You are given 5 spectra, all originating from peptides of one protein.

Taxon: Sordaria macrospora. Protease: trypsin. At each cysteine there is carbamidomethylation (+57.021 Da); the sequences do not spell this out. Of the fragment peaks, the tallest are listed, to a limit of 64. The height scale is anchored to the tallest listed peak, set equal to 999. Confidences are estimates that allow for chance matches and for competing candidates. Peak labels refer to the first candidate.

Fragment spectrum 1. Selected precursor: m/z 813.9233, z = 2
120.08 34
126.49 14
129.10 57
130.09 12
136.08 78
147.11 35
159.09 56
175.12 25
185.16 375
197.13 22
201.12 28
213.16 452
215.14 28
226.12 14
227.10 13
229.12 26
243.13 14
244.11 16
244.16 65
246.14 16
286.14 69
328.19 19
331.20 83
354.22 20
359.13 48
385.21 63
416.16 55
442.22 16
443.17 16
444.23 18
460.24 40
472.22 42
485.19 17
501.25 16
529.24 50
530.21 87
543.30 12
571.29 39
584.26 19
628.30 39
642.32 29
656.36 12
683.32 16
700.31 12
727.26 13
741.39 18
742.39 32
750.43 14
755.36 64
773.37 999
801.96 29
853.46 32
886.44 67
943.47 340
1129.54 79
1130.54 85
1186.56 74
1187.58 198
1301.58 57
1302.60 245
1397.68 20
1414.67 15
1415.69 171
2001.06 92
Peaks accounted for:
y1-H2O 129.10
y1-NH3 130.09
y1 147.11
W immonium 159.09
a2 185.16
internal-ID-CO 201.12
b2 213.16
internal-ID 229.12
internal-GW 244.11
y2 244.16
internal-IDG 286.14
internal-VID 328.19
y3 331.20
internal-DGW 359.13
internal-VIDG 385.21
internal-DGWG 416.16
y4-H2O 442.22
internal-PSEE 443.17
y4 460.24
internal-IDGW 472.22
internal-PSEES 530.21
b7 741.39
y7-H2O 755.36
y7 773.37
y8 886.44
y9 943.47
y10 1129.54
y10 isotope 1130.54
y11 1186.56
y12 1301.58
y13-NH3 1397.68
y13 1414.67
Proposed sequence: IVIDGWGIPSEESPK (0.99)

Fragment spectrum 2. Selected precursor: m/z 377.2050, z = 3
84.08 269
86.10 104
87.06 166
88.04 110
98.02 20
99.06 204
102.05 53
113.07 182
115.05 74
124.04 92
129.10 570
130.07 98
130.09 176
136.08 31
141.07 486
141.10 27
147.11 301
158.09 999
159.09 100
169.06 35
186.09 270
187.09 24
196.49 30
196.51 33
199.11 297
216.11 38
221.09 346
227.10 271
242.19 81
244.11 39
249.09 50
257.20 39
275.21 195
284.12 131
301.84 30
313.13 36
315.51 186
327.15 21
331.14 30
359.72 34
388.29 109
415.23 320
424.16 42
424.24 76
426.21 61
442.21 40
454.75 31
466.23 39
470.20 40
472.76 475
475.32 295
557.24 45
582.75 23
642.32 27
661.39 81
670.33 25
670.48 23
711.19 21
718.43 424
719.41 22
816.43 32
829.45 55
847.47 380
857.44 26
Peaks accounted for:
K-NH3 immonium 84.08
L/I immonium 86.10
a1 87.06
E immonium 102.05
y1-H2O 129.10
y1-NH3 130.09
y1 147.11
a2 158.09
W immonium 159.09
b2-NH3 169.06
b2 186.09
internal-PE-CO 199.11
internal-GW-CO 216.11
internal-PE 227.10
internal-LK 242.19
internal-GW 244.11
y2-H2O 257.20
y2 275.21
internal-PEG 284.12
internal-GWS-H2O 313.13
y8 3+ 315.51
internal-GWS 331.14
y6 2+ 359.72
y3 388.29
y7-H2O 2+ 415.23
y7 2+ 424.24
y8 2+ 472.76
y4 475.32
internal-PEGWS 557.24
y5 661.39
y6 718.43
y7-H2O 829.45
y7 847.47
Proposed sequence: NAPEGWSLKK (0.99)

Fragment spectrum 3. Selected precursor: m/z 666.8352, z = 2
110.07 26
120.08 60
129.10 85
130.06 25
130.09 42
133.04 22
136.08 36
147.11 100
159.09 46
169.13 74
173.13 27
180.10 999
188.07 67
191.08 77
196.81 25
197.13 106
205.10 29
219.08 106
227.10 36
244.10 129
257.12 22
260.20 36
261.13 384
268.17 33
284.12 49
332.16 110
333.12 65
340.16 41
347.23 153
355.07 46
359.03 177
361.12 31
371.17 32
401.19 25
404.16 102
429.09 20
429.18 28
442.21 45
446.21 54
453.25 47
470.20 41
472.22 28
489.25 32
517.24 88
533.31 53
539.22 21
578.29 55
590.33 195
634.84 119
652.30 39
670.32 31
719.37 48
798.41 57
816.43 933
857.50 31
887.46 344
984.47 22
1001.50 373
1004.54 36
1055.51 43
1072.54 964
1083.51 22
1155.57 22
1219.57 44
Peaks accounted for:
y1-H2O 129.10
y1-NH3 130.09
y1 147.11
W immonium 159.09
internal-M(+15.99)A-CO 191.08
b2-CH4SO 197.13
internal-M(+15.99)A 219.08
internal-PE 227.10
internal-ANA 257.12
y2 260.20
b2 261.13
b3-CH4SO 268.17
internal-PEG 284.12
b3 332.16
internal-M(+15.99)AN 333.12
y3 347.23
internal-M(+15.99)ANA 404.16
b4-NH3 429.18
b4 446.21
b5-CH4SO 453.25
internal-PEGW 470.20
a5 489.25
b5 517.24
y4 533.31
y5 590.33
precursor-CH4SO 2+ 634.84
internal-PEGWSL 670.32
y6 719.37
y7-H2O 798.41
y7 816.43
y8 887.46
y9-NH3 984.47
y9 1001.50
y10-NH3 1055.51
y10 1072.54
y11-CH4SO 1155.57
y11 1219.57
Proposed sequence: IM(+15.99)ANAPEGWSLK (0.99)

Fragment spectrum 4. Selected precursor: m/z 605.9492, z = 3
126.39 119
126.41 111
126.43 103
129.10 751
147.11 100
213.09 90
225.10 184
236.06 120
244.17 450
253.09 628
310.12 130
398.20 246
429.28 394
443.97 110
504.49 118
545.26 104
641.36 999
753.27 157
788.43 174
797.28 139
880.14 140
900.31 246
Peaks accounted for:
y1-H2O 129.10
y1 147.11
internal-PD 213.09
a2 225.10
y2 244.17
b2 253.09
b3 310.12
internal-PDGK 398.20
y4 429.28
y6 641.36
b7 753.27
y7 788.43
b8 900.31
Proposed sequence: DHGNAEEM(+15.99)KFPDGKPK (0.99)

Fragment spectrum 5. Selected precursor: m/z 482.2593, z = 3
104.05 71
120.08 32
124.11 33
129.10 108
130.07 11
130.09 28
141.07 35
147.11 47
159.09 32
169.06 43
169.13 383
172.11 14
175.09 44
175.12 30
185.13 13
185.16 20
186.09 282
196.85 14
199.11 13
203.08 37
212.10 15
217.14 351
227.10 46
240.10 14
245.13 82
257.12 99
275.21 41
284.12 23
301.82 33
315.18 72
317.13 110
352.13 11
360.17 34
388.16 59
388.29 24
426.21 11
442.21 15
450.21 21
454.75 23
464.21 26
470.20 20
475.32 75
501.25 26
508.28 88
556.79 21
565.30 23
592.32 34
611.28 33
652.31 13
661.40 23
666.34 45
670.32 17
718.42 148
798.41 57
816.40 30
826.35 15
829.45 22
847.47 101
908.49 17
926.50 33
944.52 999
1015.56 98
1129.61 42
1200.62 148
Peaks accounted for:
M immonium 104.05
y1-H2O 129.10
y1-NH3 130.09
y1 147.11
W immonium 159.09
internal-MA-CO 175.09
internal-AN 186.09
internal-PE-CO 199.11
internal-MA 203.08
a2 217.14
internal-PE 227.10
b2 245.13
internal-ANA 257.12
y2 275.21
internal-PEG 284.12
internal-MAN 317.13
internal-MANA 388.16
y3 388.29
internal-PEGW 470.20
y4 475.32
b5 501.25
y9 2+ 508.28
y10-NH3 2+ 556.79
y10 2+ 565.30
y5 661.40
y12 2+ 666.34
internal-PEGWSL 670.32
y6 718.42
y7-H2O 829.45
y7 847.47
y8-H2O 926.50
y8 944.52
y9 1015.56
y10 1129.61
Proposed sequence: IMANAPEGWSLKK (0.99)

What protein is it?
2,3-bisphosphoglycerate-independent phosphoglycerate mutase (SMACR_03693, A0A8S9A4J1).

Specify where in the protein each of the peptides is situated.
IVIDGWGIPSEESPK (10-24), DHGNAEEMKFPDGKPK (448-463), IMANAPEGWSLK (474-485), IMANAPEGWSLKK (474-486), NAPEGWSLKK (477-486).

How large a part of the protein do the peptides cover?
They account for 44 of the protein's 519 residues (8%).